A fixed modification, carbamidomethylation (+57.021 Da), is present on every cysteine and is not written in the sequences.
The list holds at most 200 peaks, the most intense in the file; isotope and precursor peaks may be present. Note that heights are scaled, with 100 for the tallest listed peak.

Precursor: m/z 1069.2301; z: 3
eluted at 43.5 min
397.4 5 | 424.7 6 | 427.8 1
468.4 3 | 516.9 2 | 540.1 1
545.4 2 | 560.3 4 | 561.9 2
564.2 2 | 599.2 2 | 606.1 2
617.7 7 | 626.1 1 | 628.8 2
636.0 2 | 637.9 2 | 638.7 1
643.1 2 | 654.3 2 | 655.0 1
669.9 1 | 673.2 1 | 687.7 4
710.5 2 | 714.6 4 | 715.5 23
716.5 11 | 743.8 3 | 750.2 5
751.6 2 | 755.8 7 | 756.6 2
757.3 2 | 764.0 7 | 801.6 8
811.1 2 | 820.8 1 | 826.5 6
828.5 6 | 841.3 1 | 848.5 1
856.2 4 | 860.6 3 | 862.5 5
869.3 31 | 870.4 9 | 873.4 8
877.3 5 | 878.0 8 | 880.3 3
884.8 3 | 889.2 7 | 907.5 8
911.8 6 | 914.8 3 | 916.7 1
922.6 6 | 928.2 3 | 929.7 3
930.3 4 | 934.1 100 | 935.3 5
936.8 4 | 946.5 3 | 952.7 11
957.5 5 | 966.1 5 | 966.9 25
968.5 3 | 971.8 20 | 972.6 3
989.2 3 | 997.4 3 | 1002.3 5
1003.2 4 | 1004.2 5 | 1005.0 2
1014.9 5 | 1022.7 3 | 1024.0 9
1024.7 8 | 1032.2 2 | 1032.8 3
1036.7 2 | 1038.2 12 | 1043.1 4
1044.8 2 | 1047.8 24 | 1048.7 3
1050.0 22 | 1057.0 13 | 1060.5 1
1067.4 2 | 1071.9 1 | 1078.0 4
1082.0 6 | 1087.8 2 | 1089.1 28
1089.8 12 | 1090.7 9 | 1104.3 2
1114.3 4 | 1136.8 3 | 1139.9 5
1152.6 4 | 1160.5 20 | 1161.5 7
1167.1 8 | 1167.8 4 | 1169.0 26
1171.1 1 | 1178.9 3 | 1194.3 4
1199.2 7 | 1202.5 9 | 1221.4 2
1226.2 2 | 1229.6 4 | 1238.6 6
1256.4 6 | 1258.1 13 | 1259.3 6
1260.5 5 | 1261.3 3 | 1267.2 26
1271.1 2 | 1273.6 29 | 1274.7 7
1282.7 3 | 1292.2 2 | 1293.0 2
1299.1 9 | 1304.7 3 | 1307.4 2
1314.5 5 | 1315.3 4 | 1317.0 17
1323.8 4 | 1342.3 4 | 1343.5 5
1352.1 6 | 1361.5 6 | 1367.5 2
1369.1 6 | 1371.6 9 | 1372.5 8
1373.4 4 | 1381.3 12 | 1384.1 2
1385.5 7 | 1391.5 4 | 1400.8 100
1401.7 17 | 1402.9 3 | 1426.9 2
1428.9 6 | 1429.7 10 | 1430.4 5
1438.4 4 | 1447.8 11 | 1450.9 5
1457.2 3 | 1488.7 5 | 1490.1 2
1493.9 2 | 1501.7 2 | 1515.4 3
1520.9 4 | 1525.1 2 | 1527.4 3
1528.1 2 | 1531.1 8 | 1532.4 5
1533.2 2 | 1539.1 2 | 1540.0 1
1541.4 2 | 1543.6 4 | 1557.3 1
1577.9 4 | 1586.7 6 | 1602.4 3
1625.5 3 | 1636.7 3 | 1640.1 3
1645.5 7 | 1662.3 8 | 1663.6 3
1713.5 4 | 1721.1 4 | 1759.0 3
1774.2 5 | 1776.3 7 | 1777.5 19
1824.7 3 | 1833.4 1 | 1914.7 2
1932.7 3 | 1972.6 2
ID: EYIPAVEAGLRDAM[+15.9949]EN[+0.9840]GVLAGYPLVDVKAK
Confidence in the match: 0.95
Mods: oxidation on M14 and deamidation on N16 | Backbone bonds with an ion: 15 of 29 | Protein's organism: Trichococcus patagoniensis | Observed mass: 3204.668 Da
Fragment ions: 560.3 (y5); 715.5 (y14++); 869.3 (y8); 870.4 (y8 M+1); 873.4 (b8); 930.3 (b9); 934.1 (y27+++); 966.9 (b18++); 971.8 (y28+++); 1050.0 (b20-H2O++); 1160.5 (y11); 1161.5 (y11 M+1); 1167.1 (y22++); 1169.0 (b22++); 1202.5 (y23++); 1258.1 (y24-H2O++); 1267.2 (y24++); 1273.6 (y12); 1274.7 (y12 M+1); 1314.5 (b12); 1317.0 (y25++); 1381.3 (b26++); 1385.5 (b13); 1400.8 (y27++); 1429.7 (y14); 1932.7 (b18)

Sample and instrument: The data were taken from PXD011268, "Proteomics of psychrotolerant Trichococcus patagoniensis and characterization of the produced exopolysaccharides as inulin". The sample was obtained from Trichococcus patagoniensis. Experimental condition: strain: DSM 18806T; material: cells; treatment: growth at 0 °C; extract: French press lysate, in-gel tryptic digest; fraction: gel slice b. Enzyme: trypsin. Fragmentation was carried out by CID, with LTQ Orbitrap as the instrument. Expect fragment mass errors of up to 0.5 m/z.